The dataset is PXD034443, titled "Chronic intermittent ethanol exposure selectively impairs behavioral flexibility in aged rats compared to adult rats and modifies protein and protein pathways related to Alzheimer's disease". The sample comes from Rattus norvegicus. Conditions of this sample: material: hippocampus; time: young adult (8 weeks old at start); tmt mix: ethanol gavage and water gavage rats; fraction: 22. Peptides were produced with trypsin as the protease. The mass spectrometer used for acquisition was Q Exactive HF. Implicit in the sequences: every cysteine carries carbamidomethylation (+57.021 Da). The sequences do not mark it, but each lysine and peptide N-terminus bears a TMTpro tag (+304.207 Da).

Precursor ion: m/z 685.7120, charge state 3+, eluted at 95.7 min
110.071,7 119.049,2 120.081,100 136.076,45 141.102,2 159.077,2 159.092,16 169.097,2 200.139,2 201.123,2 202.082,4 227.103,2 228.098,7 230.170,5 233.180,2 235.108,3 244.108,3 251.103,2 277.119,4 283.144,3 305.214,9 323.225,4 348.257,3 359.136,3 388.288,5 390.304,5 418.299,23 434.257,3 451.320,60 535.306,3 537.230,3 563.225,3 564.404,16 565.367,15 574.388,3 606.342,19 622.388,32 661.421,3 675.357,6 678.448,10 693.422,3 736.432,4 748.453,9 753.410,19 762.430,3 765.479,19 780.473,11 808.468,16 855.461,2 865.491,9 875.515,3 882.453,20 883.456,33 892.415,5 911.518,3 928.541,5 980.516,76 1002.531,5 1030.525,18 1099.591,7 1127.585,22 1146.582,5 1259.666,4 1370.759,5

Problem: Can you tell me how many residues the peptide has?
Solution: The peptide is 12 residues long.

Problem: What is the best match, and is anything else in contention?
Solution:
* IFGWGDFYSNIK - 99%

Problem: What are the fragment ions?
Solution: 120.08: immonium F | 980.52: b6 | 451.32: y1 | 136.08: immonium Y | 622.39: b3 | 418.30: b1 | 1127.59: b7 | 765.48: y4 | 159.09: immonium W | 564.40: y2 | 808.47: b4 | 565.37: b2 | 780.47: a4 | 678.45: y3 | 305.21: tag ion | 748.45: y4-NH3 | 865.49: b5 | 1099.59: a7 | 928.54: y5 | 390.30: a1 | 202.08: internal SN | 661.42: y3-NH3 | 911.52: y5-NH3 | 244.11: internal GW | 359.14: internal WGD | 251.10: internal YS

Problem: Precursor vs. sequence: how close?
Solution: The calculated m/z is 685.7114, so the error is +0.9 ppm.

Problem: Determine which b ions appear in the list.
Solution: b1, b2, b3, b4, b5, b6 and b7.

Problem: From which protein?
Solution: Neurexophilin-3 (Nxph3, Q9Z2N5), residues 99 to 110.